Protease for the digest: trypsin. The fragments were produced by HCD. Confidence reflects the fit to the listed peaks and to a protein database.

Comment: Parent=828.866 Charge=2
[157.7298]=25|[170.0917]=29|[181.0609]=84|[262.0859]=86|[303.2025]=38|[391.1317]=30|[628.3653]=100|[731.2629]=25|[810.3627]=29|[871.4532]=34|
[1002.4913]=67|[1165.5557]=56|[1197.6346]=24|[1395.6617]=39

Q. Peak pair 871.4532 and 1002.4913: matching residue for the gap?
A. The difference is 131.0381, which corresponds to methionine (M), residue mass 131.0405.

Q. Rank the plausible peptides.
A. NM[Oxidation]ETYMNEPIDGVK, 99%

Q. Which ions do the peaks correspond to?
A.
303.2025  y3
628.3653  y6
871.4532  y8
1002.4913  y9
1165.5557  y10
262.0859  b2
391.1317  b3

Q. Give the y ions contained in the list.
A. y3, y6, y8, y9 and y10.